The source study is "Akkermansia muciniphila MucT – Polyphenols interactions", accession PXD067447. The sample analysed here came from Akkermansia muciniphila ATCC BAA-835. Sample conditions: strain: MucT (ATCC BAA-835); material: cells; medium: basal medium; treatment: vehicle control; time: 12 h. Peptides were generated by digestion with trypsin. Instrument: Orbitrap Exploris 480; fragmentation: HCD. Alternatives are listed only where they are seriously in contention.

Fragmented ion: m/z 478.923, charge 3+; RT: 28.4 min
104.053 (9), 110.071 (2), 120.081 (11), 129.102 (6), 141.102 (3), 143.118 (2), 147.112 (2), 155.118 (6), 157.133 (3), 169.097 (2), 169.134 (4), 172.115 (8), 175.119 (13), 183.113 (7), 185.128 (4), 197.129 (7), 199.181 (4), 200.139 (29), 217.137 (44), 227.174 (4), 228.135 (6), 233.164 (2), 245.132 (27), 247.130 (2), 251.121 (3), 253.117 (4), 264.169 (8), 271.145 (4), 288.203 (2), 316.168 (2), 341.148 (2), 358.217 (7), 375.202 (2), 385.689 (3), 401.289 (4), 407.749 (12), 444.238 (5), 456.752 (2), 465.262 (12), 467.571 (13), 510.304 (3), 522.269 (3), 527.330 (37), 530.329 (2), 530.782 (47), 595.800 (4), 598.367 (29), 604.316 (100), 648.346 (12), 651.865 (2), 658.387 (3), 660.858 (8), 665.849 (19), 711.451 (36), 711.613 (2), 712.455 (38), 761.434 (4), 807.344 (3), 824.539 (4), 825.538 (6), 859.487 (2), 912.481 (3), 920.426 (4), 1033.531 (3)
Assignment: NLFMDRQEILR (confidence 99%)
PTMs: none | Intensity explained: 42% | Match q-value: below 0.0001 | From protein: Cupin 2 conserved barrel domain protein (Amuc_1030, B2UQX1) | Protein positions: 17-27 | Precursor neutral mass: 1433.747 Da | Order not fixed by the main ion series: none
Fragment ions:
imm. M	104.053
imm. F	120.081
y1	175.119
internal-IL-CO	199.181
a2	200.139
internal-IL	227.174
b2	228.135
y2	288.203
b3	375.202
y3	401.289
y6++	407.749
y7-NH3++	456.752
y7++	465.262
y8-NH3++	522.269
y4	530.329
y8++	530.782
y9-NH3++	595.800
y9++	604.316
y5	658.387
y10++	660.858
y7-NH3	912.481